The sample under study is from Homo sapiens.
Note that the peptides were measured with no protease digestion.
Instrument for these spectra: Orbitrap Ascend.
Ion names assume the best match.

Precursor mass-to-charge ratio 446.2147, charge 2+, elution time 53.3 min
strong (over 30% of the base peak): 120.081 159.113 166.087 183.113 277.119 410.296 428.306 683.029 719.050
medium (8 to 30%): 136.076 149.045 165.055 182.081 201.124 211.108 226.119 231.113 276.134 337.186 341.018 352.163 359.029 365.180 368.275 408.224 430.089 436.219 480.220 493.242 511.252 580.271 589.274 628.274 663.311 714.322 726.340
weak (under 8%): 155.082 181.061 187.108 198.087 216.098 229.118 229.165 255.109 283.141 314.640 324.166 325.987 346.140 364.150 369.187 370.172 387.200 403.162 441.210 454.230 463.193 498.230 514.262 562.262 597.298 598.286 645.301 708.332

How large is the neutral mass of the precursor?
Multiplying (m/z − 1.00728) by 2 gives a neutral mass of 890.415 Da.

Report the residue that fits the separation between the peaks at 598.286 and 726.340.
Gap: 128.054 | Match: glutamine (Q) | Residue mass: 128.059

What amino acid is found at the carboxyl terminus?
Residue: phenylalanine (F).

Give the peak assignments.
- y1, 166.087
- y7, 663.311
- b2, 229.118
- b5, 454.230
- b6, 511.252
- b7, 598.286
- b8, 726.340
- y2-H2O, 276.134
- y2-NH3, 277.119
- y3-NH3, 364.150
- y7-H2O, 645.301
- b2-H2O, 211.108
- b4-H2O, 365.180
- b5-H2O, 436.219
- b6-H2O, 493.242
- b7-H2O, 580.271
- b8-H2O, 708.332
- a2, 201.124
- int AGS-H2O, 198.087
- int AGS, 216.098
- int GPA, 226.119
- int GPAG, 283.141
- int PAGSQ, 441.210
- F immonium, 120.081

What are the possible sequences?
EVGPAGSQF
Probability: 99%

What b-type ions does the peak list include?
b2, b5, b6, b7 and b8.

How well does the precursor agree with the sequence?
Calculated m/z: 446.2140; error: +1.6 ppm.